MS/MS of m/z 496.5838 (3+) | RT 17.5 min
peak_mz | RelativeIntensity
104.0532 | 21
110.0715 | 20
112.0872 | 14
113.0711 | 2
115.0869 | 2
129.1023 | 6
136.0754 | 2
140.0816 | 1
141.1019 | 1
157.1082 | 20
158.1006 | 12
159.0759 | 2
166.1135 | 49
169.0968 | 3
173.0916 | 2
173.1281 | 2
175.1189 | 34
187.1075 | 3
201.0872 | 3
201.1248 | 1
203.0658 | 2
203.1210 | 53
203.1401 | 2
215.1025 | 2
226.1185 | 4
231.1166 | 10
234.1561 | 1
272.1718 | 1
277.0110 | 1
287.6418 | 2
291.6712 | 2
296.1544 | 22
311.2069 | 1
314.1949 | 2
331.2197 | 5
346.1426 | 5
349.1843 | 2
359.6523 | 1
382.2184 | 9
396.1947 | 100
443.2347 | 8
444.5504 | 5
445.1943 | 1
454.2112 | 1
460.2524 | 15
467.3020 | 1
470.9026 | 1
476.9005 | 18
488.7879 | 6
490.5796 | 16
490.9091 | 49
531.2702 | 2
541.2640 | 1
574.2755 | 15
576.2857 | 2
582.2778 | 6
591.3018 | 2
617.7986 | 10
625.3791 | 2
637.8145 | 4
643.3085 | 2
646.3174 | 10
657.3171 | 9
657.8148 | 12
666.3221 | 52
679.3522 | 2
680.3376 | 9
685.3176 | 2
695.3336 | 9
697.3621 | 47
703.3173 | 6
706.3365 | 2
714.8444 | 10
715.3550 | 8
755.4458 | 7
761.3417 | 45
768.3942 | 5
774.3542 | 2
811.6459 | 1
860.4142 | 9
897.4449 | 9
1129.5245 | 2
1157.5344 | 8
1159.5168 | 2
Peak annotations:
* 175.12 = y1
* 331.22 = y2
* 166.11 = y2^2
* 591.30 = y4
* 296.15 = y4^2
* 396.19 = y6^2
* 582.28 = y10^2
* 617.80 = y11^2
* 666.32 = y12^2
* 444.55 = y12^3
* 382.22 = b4
* 291.67 = b6^2
* 697.36 = b7
* 349.18 = b7^2
* 768.39 = b8
* 897.44 = b9
* 1157.53 = b11
* 657.32 = b12^2
* 157.11 = y1-H2O
* 314.19 = y2-NH3
* 443.23 = y3-NH3
* 574.28 = y4-NH3
* 287.64 = y4-NH3^2
* 703.32 = y5-NH3
* 774.35 = y6-NH3
* 445.19 = y7-NH3^2
* 657.81 = y12-NH3^2
* 679.35 = b7-H2O
* 680.34 = b7-NH3
* 1129.52 = a11
* 490.58 = prec-H2O^3
* 490.91 = prec-NH3^3
* 141.10 = PA-CO internal
* 169.10 = PA internal
* 173.09 = AE-CO internal
* 173.13 = IS-CO internal
* 201.09 = AE internal
* 201.12 = IS internal
* 203.07 = SD internal
* 226.12 = PAG internal
* 541.26 = PAGISD internal
* 104.05 = immonium M
* 112.09 = immonium R-NH3
Top candidate: RPAGISDAEMERR, probability 99%
Modifications: none
Formula: C59H102N22O21S
Precursor error: -1.0 ppm
Share of listed intensity explained: 67%
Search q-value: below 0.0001
Protein match: Translation initiation factor IF-2 (infB, A1B587)
Precursor neutral mass: 1486.730 Da
Looks chimeric with: MVDADGVER, 2+, precursor 496.23. Ions: b2 231.12, b3 346.14, y4 460.25, y6 646.32, y7 761.34, y8 860.41

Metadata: Sample source (organism): Paracoccus denitrificans SD1. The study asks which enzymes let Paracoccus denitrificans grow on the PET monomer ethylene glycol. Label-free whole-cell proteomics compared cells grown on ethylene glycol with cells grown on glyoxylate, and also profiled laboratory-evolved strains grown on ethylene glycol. Cell pellets lysed in detergent with heat and sonication, reduced (TCEP), alkylated (iodoacetamide), SP3 cleanup and tryptic digest, C18 desalting; nanoLC C18 reversed-phase, Orbitrap, data-independent acquisition. Recorded for this sample: material: cells. Proteins were cut into peptides with trypsin. Fragmentation by HCD; spectra measured on Orbitrap Exploris 480.